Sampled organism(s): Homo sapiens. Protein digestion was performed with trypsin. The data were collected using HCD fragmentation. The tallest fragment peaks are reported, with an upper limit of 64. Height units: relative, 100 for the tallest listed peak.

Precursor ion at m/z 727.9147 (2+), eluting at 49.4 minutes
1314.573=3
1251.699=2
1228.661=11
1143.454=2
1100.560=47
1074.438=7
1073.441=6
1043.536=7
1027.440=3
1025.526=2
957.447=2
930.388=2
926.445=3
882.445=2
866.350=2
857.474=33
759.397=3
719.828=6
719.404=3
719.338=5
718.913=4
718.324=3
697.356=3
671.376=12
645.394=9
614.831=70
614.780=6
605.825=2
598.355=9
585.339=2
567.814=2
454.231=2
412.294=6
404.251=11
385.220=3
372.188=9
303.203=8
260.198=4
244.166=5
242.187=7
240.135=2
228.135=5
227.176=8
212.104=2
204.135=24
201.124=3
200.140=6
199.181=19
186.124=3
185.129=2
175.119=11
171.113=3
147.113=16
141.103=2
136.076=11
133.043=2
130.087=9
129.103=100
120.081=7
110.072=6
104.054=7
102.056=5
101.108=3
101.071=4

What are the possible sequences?
  LLKGGEPDLQTVGK | 99%

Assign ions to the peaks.
immonium Q	101.07
immonium K	101.11
immonium E	102.06
y1-18	129.10
y1-17	130.09
y1	147.11
y2-18	186.12
a2	199.18
internal-TV	201.12
y2	204.14
b2	227.18
internal-LK	242.19
y3	303.20
internal-KGGE	372.19
y4	404.25
b4	412.29
internal-PDLQ	454.23
b11-18^2+	567.81
b6	598.36
y12-18^2+	605.83
y12^2+	614.83
y6	645.39
y13^2+	671.38
prec-18^2+	718.91
prec-17^2+	719.40
y8	857.47
y10-18	1025.53
y10	1043.54
y11	1100.56
y12	1228.66
b12	1251.70